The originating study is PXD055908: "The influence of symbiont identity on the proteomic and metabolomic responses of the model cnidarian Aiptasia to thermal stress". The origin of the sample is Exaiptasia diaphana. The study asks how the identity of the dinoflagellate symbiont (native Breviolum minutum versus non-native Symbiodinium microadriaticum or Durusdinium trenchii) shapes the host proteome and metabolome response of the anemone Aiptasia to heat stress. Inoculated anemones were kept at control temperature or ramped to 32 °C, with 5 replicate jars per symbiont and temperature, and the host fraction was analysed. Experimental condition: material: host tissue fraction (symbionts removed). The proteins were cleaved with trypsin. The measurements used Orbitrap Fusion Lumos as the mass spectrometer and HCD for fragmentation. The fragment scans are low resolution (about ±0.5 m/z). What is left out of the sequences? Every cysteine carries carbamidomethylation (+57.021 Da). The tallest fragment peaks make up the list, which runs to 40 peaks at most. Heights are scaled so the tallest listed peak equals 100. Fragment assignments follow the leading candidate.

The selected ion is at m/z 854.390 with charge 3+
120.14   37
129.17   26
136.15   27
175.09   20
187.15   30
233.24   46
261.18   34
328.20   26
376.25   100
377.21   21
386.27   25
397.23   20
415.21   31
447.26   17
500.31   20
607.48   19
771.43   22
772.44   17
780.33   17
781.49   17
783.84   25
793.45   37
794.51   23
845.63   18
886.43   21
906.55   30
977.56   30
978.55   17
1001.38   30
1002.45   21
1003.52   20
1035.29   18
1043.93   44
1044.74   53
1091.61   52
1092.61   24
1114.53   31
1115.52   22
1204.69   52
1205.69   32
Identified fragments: [(175.09, "y1 +R"), (771.43, "y6"), (386.27, "y6(2+)"), (886.43, "y7 +D"), (1001.38, "y8 +D"), (1114.53, "y9 +L"), (607.48, "y10(2+) +V"), (780.33, "y14(2+)"), (1043.93, "y19(2+)"), (261.18, "b2 +LF"), (376.25, "b3 +D"), (233.24, "a2"), (447.26, "a4"), (120.14, "imm F"), (377.21, "b3 isotope"), (1115.52, "y9 isotope")]
Suggested sequence: LFDVPDDSITASSVLDDNHNACR (90%)
Modifications: only the fixed ones
Molecular formula: C106H165N31O41S
Share of listed intensity explained: 43%
Bond coverage: 10 of 22
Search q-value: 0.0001
Residues whose order the peaks leave open: L1-F2, P5-I9, T10-S13, N18-C22